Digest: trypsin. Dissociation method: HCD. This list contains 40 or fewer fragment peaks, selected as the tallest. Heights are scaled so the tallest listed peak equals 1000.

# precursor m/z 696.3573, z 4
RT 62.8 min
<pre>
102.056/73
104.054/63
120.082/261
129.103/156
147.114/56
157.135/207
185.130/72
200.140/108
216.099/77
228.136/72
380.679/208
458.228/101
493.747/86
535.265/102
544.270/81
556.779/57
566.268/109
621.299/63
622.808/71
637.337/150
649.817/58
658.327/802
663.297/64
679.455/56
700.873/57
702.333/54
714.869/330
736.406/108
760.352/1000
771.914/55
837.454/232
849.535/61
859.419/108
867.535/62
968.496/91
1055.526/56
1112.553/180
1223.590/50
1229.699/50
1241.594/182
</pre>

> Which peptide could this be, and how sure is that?
ALNEHHVNATLDLIEGSMTVC(+57.02)TTKK
Match confidence: secure, 99%
Other possibilities: -

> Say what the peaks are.
mz,ion
102.056,imm E
104.054,imm M
129.103,y1-H2O
147.114,y1
157.135,a2
185.130,b2
458.228,b8++
493.747,b9++
535.265,b10-H2O++
544.270,b10++
556.779,y10++
621.299,y11++
637.337,y5
649.817,b12-NH3++
658.327,b12++
702.333,b6
714.869,b13++
736.406,y6
837.454,y7
968.496,y8
1055.526,y9
1112.553,y10
1223.590,y11-H2O
1241.594,y11
Probably co-isolated: NIKPLLSTFSQVPGSENEK, 3+, precursor 696.71. Ions: b2 228.136, y6 663.297, b6 679.455, y7 760.352, y8 859.419, b8 867.535, b11 1229.699